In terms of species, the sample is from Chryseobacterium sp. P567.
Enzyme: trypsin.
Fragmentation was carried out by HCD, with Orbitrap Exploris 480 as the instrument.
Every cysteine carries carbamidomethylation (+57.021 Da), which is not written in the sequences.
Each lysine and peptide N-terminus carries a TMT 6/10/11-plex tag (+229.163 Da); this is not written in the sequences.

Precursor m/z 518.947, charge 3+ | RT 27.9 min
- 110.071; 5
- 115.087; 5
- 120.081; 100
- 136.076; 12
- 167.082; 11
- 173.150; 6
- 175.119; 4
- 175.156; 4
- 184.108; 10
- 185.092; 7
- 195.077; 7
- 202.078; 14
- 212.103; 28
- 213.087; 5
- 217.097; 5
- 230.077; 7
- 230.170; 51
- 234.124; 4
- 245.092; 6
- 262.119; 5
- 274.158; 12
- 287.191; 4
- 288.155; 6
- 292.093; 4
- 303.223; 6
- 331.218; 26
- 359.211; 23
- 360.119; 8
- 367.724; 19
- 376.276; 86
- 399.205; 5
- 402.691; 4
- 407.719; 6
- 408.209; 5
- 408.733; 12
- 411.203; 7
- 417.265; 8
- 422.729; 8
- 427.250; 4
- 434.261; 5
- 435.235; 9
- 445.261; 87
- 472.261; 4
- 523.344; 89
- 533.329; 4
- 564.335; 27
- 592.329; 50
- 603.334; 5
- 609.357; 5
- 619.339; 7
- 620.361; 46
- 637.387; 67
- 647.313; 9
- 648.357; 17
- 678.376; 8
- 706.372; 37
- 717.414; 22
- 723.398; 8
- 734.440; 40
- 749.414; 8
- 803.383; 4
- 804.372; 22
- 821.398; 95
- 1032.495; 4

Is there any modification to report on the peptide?
No, there is none to report.

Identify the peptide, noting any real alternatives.
TNFNDPNFK (prob. 0.99)

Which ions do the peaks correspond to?
120.08 immonium F | 821.40 b5 | 523.34 y2 | 445.26 b2 | 376.28 y1 | 637.39 y3 | 230.17 tag ion | 592.33 b3 | 620.36 y3-NH3 | 734.44 y4 | 706.37 b4 | 212.10 internal PN | 564.34 a3 | 331.22 b1 | 359.21 y4-NH3^2 | 804.37 b5-NH3 | 717.41 y4-NH3 | 367.72 y4^2 | 184.11 internal PN-CO | 678.38 a4 | 417.27 a2 | 230.08 internal ND | 185.09 internal DP-CO | 303.22 a1 | 213.09 internal DP | 262.12 internal NF | 1032.50 b7 | 427.25 b2-H2O | 803.38 b5-H2O | 234.12 internal NF-CO

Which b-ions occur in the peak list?
b1, b2, b3, b4, b5 and b7.

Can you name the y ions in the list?
y1, y2, y3 and y4.

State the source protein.
TonB-dependent siderophore receptor (EU348_19685, A0A411DSC4, Chryseobacterium indologenes), residues 268 to 276.

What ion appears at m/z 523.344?
m/z 523.344 is due to y2, that is, the last 2 residues (FK), charge 1+.